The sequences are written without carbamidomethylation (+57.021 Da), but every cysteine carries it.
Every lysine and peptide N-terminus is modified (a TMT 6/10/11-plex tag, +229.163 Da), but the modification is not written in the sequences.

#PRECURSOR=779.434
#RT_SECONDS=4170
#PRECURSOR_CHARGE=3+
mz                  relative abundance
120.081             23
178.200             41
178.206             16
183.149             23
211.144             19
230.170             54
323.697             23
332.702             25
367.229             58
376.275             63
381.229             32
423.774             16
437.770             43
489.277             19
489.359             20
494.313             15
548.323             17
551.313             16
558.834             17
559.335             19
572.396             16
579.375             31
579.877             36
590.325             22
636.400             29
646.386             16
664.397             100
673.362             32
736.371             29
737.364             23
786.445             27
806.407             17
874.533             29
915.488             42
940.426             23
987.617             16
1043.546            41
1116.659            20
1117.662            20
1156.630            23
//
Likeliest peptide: HPSLPLLELQEIM[Oxidation]TSVAGR
Conf.: 99%
Other possibilities: n/a
Mods: oxidation on M13 | Monoisotopic mass: 2335.2773 Da | Bond coverage: 10 of 18 | Protein: Acetyl-CoA carboxylase 2 (Acacb, E9Q4Z2) | Taxon: Mus musculus | Order not shown by the fragments: P2-S3, L9-I12, S15-R19
Assignments: int(LP-28) = 183.149, int(LP) = 211.144, whole tag = 230.170, b4-18^2 = 323.697, b4^2 = 332.702, b1 = 367.229, b5^2 = 381.229, b6^2 = 437.770, y5 = 489.277, b7^2 = 494.313, b3 = 551.313, b8^2 = 558.834, b8^2 13C = 559.335, y6 = 590.325, a4 = 636.400, b4-18 = 646.386, b4 = 664.397, y7-64 = 673.362, y7 = 737.364, y8-64 = 786.445, b6 = 874.533, y9-64 = 915.488, b7 = 987.617, y10-64 = 1043.546, b8 = 1116.659, b8 13C = 1117.662, y11-64 = 1156.630

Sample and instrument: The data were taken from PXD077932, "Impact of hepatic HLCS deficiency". Biological source: Mus musculus. Sample conditions: run type: fraction series; material: liver; genotype: Hlcs floxed; time: 24 h fasted; tmt mix: eGFP-injected control and iCre-injected Hlcs liver knockout; fraction: 8. Digestion protease: trypsin. The instrument in this experiment was Orbitrap Fusion Lumos; ions were fragmented by HCD.